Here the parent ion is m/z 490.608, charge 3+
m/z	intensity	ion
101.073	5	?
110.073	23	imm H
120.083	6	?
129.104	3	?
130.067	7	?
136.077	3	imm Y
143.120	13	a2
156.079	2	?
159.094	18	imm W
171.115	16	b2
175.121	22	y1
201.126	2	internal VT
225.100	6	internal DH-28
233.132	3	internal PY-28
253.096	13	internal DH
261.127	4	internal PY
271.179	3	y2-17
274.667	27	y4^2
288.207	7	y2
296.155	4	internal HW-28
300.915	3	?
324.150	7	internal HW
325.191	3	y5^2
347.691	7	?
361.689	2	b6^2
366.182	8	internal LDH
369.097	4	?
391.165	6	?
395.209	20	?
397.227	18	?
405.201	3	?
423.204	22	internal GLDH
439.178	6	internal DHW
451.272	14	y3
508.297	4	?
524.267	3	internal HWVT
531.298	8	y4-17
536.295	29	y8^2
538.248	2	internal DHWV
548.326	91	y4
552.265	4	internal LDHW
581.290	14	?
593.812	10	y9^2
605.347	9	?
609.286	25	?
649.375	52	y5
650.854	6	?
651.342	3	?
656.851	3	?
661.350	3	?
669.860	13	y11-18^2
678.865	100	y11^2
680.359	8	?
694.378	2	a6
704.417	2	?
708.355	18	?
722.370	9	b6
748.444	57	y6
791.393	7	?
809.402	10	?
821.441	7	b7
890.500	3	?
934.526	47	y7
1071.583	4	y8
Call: IGLDHWVTPYLR, 0.99
Modified residues: none | Molecular formula: C70H104N18O17 | Share of listed intensity explained: 77% | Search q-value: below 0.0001 | Order taken from the database: none

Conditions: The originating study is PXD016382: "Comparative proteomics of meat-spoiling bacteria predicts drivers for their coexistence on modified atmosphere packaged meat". The digesting enzyme was trypsin. Spectra were recorded on Q Exactive HF-X using HCD fragmentation.